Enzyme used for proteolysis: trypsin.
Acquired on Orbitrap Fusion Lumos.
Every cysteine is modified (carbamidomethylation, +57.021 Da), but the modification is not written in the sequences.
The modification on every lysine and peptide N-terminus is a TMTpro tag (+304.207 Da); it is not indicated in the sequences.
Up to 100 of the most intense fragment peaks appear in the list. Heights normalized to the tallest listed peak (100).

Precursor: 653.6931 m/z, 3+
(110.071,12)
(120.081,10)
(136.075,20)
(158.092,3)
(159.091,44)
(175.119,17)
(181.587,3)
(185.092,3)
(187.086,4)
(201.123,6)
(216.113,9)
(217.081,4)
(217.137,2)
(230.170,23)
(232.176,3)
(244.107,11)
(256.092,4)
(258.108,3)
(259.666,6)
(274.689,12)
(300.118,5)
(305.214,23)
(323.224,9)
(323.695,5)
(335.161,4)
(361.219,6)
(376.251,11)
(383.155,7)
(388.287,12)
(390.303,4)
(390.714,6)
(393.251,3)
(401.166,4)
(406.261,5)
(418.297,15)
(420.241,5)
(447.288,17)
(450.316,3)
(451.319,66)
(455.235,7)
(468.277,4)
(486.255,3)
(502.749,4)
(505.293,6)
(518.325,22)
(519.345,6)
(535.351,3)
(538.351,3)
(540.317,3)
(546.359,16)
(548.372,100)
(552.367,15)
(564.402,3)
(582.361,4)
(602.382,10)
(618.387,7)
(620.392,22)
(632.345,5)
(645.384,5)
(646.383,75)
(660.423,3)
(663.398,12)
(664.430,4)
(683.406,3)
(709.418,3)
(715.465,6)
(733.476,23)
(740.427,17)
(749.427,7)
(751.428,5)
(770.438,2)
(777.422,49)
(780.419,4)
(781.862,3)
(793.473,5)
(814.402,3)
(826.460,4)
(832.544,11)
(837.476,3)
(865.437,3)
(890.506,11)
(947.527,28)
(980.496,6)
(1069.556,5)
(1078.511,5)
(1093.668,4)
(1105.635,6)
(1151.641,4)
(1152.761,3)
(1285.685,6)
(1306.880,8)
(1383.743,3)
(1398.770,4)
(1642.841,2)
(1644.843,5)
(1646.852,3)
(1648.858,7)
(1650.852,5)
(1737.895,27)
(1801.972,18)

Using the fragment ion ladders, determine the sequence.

Given a precursor m/z of 653.6931 and a charge of 3+, the neutral mass equals 1958.057 Da.

y series, reading in from the C-terminus, initial value water plus a proton (19.018):
y1 451.319: +432.301 = K(+304.21)
y2 548.372: +97.053 = P
y3 663.398: +115.026 = D
y4 826.460: +163.062 = Y
y6 1069.556: +243.096 = a gap, perhaps D + Q, or E + N, or G + W
From the final y ion to the whole peptide (MH+): 889.51 = a gap, not read here

We read the b series from the N-terminus, starting from a proton (1.007):
b1 376.251: +375.244 = A with the terminal +304.21
b2 447.288: +71.037 = A
b3 518.325: +71.037 = A
b4 646.383: +128.058 = Q
b5 777.422: +131.039 = M
b6 890.506: +113.084 = L/I
b7 947.527: +57.021 = G

Given the precursor mass, the b ion at 947.527 and the y ion at 826.460 break bonds that are 186.09 apart: W

So the match is AAAQMIGWYDPK, and its mass works out to 1958.058 Da. The ladders do not distinguish L from I.

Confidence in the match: almost certain, 99%
Marked peaks:
y1	451.319
y2	548.372
y2^2+	274.689
y3	663.398
y4	826.460
y6	1069.556
b1	376.251
b2	447.288
b3	518.325
b4	646.383
b5	777.422
b6	890.506
b7	947.527
y3-18	645.384
a4	618.387
a5	749.427
int(GW-28)	216.113
int(GW)	244.107
Imm-Y	136.075
Imm-W	159.091
intact tag	305.214